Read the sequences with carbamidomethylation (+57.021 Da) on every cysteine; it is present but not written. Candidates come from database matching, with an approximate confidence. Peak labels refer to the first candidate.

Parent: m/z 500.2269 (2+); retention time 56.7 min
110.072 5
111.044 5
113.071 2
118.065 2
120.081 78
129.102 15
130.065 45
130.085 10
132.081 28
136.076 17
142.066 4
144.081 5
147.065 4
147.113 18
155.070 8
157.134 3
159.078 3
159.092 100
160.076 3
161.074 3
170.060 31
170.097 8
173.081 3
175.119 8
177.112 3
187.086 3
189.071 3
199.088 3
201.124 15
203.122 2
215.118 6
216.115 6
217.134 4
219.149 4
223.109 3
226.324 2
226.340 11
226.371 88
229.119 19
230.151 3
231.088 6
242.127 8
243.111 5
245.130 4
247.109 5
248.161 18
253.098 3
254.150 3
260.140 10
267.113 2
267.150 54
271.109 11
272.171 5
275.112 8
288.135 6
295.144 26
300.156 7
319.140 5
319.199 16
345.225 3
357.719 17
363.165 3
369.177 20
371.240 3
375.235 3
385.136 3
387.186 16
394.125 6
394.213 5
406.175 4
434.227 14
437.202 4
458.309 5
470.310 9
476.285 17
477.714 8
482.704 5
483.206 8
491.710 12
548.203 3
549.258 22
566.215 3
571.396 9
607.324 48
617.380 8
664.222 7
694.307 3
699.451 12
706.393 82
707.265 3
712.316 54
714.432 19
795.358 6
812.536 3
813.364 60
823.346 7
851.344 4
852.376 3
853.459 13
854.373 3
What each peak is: 147.113 = y1+ +K | 248.161 = y2+ +T | 319.199 = y3+ +A | 434.227 = y4+ +D | 712.316 = y6+ +YD | 813.364 = y7+ +T | 288.135 = b2+ +WT | 129.102 = y1-H2O+ | 130.085 = y1-NH3+ | 230.151 = y2-H2O+ | 694.307 = y6-H2O+ | 795.358 = y7-H2O+ | 260.140 = a2+ | 491.710 = parent-NH3++ | 394.125 = int(YDD) | 136.076 = Imm-Y | 159.092 = Imm-W
Suggested sequence: WTYDDATK, probability 99%
Monoisotopic mass: 998.4345 Da; Protein's organism: Streptococcus sp.; Precursor neutral mass: 998.439 Da; Residues whose order the peaks leave open: Y3-D4

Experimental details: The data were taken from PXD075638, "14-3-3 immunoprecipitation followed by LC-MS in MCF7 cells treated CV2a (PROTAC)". The sample originates from Homo sapiens. Experimental condition: strain: MCF7; material: cells; extract: pan-14-3-3 immunoprecipitation. Peptides were produced with trypsin as the protease. Which instrument and fragmentation? Orbitrap Exploris 480 and HCD.